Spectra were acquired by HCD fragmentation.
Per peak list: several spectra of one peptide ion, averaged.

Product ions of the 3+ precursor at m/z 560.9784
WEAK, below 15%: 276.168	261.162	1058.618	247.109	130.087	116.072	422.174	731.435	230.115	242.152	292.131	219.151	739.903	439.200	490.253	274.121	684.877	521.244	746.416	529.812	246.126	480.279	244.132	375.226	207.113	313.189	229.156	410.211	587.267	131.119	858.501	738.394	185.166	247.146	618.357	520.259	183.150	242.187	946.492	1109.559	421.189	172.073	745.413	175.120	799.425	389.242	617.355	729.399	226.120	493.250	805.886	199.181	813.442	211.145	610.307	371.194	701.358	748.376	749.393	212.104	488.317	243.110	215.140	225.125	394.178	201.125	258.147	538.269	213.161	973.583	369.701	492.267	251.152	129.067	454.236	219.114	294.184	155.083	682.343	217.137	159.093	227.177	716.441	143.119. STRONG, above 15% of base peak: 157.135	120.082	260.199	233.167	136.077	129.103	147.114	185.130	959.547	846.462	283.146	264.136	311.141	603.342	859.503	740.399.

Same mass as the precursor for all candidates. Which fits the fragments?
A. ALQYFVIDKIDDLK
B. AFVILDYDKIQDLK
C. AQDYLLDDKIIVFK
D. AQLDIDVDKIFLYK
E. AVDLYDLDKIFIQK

A - ALQYFVIDKIDDLK.

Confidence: 99%
Fragment matches:
  157.135 a2
  120.082 imm. F
  260.199 y2
  136.077 imm. Y
  129.103 y1-18
  147.114 y1
  185.130 b2
  959.547 y8
  846.462 y7
  283.146 int YF-28
  264.136 int QY-28
  311.141 int YF
  603.342 y5
  740.399 y12-17(2+)
  1058.618 y9
  130.087 y1-17
  731.435 y6
  242.152 int LQ
  292.131 int QY
  219.151 int FV-28
  739.903 y12-18(2+)
  439.200 int QYF
  490.253 y4
  684.877 y11(2+)
  529.812 y9(2+)
  480.279 y8(2+)
  244.132 int DK
  375.226 y3
  313.189 b3
  410.211 int YFV
  185.166 int VI-28
  247.146 int FV
  242.187 y2-18
  538.269 int QYFV
  213.161 int VI